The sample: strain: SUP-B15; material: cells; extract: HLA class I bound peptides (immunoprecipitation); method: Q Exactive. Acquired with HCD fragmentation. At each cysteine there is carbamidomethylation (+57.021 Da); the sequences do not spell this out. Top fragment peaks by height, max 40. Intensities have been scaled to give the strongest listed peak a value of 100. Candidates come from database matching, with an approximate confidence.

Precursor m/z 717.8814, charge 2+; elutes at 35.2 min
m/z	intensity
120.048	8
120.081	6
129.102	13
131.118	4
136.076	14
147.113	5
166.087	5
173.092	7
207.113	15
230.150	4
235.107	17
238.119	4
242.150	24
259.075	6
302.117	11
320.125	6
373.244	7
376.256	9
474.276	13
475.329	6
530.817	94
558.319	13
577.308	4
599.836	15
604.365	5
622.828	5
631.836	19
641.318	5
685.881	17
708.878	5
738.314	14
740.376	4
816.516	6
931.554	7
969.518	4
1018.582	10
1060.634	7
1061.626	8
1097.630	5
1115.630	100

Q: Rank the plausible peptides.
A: {"ATM[Oxidation]PSDVLEVTKK": "99%"}

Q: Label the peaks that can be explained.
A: {"y1-H2O": 129.102, "y1": 147.113, "b2": 173.092, "int TK": 230.150, "b3-H2O": 302.117, "b3": 320.125, "y3": 376.256, "y4": 475.329, "y10^2+": 558.319, "y11-CH4SO^2+": 599.836, "y5": 604.365, "y11-H2O^2+": 622.828, "y11^2+": 631.836, "int PSDVLE": 641.318, "precursor-CH4SO^2+": 685.881, "precursor-H2O^2+": 708.878, "y7": 816.516, "y8": 931.554, "y9": 1018.582, "y10-H2O": 1097.630, "y10": 1115.630}

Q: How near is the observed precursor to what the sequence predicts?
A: The calculated value is m/z 717.8791, and the resulting error is +3.2 ppm.

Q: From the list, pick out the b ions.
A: b2 and b3.

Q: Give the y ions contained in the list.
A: y1, y3, y4, y5, y7, y8, y9, y10 and y11.

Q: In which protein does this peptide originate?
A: Eukaryotic initiation factor 4A-I (EIF4A1, P60842), residues 214 to 226.